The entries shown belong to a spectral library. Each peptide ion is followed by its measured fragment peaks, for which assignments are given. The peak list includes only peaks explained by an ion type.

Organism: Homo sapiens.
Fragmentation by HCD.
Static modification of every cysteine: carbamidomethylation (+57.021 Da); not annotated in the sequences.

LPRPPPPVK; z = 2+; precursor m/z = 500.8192
129.1024   232 "y1-H2O" / 130.0865   321 "y1-NH3" / 147.1128   394 "y1" / 232.6530   200 "b4++" /
254.1605   80 "int. PR" / 281.1791   1000 "b5++" / 329.7054   776 "b6++" / 343.2338   74 "y3" /
349.2351   92 "b3-H2O" / 367.2465   203 "b3" / 378.2320   138 "b7++" / 427.7672   29 "b8++" /
440.2855   117 "y4" / 444.2773   211 "y8++" / 464.2976   226 "b4" / 537.3410   67 "y5" /
561.3516   34 "b5" / 634.3954   155 "y6" / 826.5295   604 "a8" / 854.5258   531 "b8" /
887.5489   166 "y8"
P(correct): 99%

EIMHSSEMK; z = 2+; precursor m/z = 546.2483
110.0721   321 "imm(H)" / 129.1029   341 "y1-H2O" / 130.0869   272 "y1-NH3" / 147.1135   397 "y1" /
215.1400   1000 "a2" / 225.0992   83 "int. HS" / 225.1240   91 "b2-H2O" / 241.1130   71 "int. MH-CO" /
243.1351   345 "b2" / 260.1436   67 "y2-H2O" / 269.1076   220 "int. MH" / 278.1544   649 "y2" /
304.1150   80 "int. SSE" / 359.6643   331 "y6++" / 425.1857   290 "y7++" / 441.1750   129 "int. HSSE" /
481.7276   65 "y8++" / 493.2252   151 "b4-H2O" / 494.2293   220 "y4" / 511.2351   84 "b4" /
537.2440   725 "prec-H2O++" / 580.2571   122 "b5-H2O" / 581.2623   651 "y5" / 667.2891   83 "b6-H2O" /
700.3103   91 "y6-H2O" / 718.3217   559 "y6" / 796.3328   370 "b7-H2O" / 814.3417   202 "b7" /
849.3622   618 "y7" / 927.3714   76 "b8-H2O" / 945.3862   67 "b8"
P(correct): 99%